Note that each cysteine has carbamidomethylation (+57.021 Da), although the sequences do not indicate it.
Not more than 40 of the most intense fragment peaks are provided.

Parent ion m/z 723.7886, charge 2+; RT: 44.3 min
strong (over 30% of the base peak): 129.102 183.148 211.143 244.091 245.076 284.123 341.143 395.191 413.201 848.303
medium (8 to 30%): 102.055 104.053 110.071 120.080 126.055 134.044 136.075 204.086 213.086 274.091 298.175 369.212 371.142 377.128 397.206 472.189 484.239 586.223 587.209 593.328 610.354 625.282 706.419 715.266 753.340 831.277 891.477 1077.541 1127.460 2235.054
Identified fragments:
102.055,imm E
104.053,imm M
134.044,y1
245.076,y2-H2O
284.123,b3
298.175,internal PLS
341.143,internal PDQ
369.212,a4
377.128,y3
397.206,b4
413.201,internal DPLS
484.239,b5
586.223,internal PDQMN
625.282,internal PLSDPD
715.266,prec-NH3^2+
831.277,y7-NH3
848.303,y7
First choice: ADPLSDPDQMNED (confidence 0.99)
Molecular formula: C57H87N15O27S
Precursor error: +0.7 ppm
Bond coverage: 6 of 12
Organism: Homo sapiens
Precursor neutral mass: 1445.563 Da
Residues whose order the peaks leave open: A1-P3, P7-M10, N11-E12

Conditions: The study covers Homo sapiens and Mus musculus. The peptides were measured without protease digestion. Spectrometer: Q Exactive.